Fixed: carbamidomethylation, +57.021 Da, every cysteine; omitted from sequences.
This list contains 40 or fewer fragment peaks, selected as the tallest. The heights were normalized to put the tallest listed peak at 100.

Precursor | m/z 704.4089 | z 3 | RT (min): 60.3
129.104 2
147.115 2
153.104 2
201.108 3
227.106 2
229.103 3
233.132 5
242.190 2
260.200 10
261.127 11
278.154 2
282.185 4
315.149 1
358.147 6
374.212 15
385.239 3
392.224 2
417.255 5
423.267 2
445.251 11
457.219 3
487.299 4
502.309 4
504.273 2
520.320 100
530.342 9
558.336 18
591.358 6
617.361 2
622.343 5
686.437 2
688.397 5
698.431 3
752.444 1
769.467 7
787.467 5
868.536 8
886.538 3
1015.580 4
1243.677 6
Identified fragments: 868.536 [b(8)]; 769.467 [b(7)]; 1243.677 [y(11)]; 787.467 [y(7)]; 688.397 [y(6)]; 622.343 [y(11)^2]; 1015.580 [y(9)]; 385.239 [b(7)^2]; 698.431 [b(6)]; 886.538 [y(8)]; 147.115 [y(1)]; 129.104 [y(1)-H2O]; 617.361 [y(5)]; 504.273 [y(4)]; 752.444 [b(7)-NH3]
Sequence: KTQLLNAVPMEVVALDLEK
Certainty: fairly confident
Modifications: none
Formula: C94H163N23O29S
Mass error: +16.1 ppm
Bond coverage: 10 of 18
Protein's organism: Carnobacterium divergens

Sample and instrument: Recorded for this sample: material: bacterial cells; medium: meat simulation medium; time: exponential growth phase. Digestion protease: trypsin. Peptides were fragmented with HCD and the spectra were recorded on Q Exactive HF-X.